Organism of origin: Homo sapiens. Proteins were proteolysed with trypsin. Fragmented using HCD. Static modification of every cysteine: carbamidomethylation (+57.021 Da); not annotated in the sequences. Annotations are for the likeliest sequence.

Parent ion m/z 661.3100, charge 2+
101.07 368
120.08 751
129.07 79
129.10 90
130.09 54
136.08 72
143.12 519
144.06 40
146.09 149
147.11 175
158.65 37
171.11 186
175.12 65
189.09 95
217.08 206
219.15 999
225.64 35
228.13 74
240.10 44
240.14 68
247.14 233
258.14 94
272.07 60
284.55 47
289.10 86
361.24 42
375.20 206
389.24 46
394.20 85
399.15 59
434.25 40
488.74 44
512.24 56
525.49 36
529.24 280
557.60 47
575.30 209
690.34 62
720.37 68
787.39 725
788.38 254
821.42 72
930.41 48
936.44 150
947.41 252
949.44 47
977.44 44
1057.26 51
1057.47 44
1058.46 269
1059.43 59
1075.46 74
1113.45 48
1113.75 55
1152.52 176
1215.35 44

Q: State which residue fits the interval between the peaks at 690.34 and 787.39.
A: The gap amounts to 97.05; the matching residue is proline (P) at residue mass 97.05.

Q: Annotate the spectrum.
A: imm Q = 101.07, imm F = 120.08, y1-H2O = 129.10, y1-NH3 = 130.09, y1 = 147.11, a2 = 219.15, internal-VQ = 228.13, b2 = 247.14, y2-H2O = 258.14, internal-QC = 289.10, b3 = 375.20, y3 = 389.24, y7++ = 394.20, internal-PDGE = 399.15, internal-PDGEL = 512.24, y9-H2O++ = 529.24, y5 = 575.30, y6 = 690.34, y7 = 787.39, y8 = 947.41, y9-H2O = 1057.47, y9-NH3 = 1058.46, y9 = 1075.46

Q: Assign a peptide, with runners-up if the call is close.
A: {"FVQCPDGELQ[Deamidated]K": 0.99}

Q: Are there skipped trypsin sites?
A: No missed cleavages.